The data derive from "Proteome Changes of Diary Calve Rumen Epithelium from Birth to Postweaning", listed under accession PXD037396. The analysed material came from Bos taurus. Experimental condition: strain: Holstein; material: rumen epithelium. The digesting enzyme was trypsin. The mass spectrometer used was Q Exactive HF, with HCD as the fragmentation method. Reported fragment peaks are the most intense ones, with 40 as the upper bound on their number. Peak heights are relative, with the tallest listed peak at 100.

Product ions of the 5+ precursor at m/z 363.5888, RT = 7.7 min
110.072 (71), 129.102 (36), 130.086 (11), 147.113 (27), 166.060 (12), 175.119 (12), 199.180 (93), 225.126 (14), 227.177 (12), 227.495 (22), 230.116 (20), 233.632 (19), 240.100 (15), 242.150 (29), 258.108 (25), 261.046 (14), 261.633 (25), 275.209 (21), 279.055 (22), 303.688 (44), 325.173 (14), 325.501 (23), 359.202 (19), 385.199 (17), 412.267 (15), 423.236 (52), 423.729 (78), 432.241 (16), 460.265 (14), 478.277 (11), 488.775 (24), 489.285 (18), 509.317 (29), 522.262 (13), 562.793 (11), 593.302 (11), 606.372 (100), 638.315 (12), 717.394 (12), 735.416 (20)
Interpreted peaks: y1 +K 147.113, y2 +K 275.209, y10^2 562.793, b3 +RPM 385.199, b4 +H 522.262, b4^2 261.633, b5 +A 593.302, y1-H2O 129.102, y1-NH3 130.086, y12-NH3^2 638.315, imm H 110.072
Call: RPMHAPPGHDQDSLKK
Confidence: 0.90
Other candidates: n/a
Theoretical neutral mass: 1812.9053 Da; Error: +1.3 ppm; Explained intensity: 24%; Backbone bonds with an ion: 6 of 15; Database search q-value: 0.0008; Taxon: Bos taurus; Stretches of unproven order: R1-M3, P7-L14